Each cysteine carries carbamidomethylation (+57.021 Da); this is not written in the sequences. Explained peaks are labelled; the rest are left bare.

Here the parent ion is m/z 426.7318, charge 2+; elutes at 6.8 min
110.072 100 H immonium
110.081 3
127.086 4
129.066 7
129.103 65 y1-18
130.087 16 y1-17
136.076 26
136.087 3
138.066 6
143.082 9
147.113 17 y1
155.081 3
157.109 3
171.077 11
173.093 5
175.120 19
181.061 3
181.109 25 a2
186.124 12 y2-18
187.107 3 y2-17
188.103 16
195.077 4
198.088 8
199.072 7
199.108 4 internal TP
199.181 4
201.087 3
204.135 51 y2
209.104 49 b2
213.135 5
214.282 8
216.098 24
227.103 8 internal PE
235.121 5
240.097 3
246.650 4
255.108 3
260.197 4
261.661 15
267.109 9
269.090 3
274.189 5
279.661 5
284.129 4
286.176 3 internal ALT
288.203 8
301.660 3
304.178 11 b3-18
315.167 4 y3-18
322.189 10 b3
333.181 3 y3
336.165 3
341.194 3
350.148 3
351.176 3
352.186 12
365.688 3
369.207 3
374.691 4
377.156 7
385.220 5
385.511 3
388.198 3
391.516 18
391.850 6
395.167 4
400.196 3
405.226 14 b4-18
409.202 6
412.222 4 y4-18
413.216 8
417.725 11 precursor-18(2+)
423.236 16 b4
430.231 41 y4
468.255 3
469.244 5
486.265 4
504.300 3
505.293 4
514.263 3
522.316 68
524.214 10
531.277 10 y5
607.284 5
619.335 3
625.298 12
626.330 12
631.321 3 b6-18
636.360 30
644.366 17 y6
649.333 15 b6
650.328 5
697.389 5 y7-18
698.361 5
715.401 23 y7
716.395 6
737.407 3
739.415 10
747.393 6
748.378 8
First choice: HALTPEGK [near certain, 99%]
PTMs: none
Monoisotopic mass: 851.4501 Da
Explained intensity: 49%
Bond coverage: 7 of 7
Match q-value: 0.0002
Protein's organism: Danio rerio
Measured neutral mass: 851.449 Da
Order taken from the database: none

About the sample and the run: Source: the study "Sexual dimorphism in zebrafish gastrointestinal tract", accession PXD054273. The sample originates from Danio rerio. Proteins were cut into peptides with trypsin. Fragmentation by HCD; spectra measured on Q Exactive HF.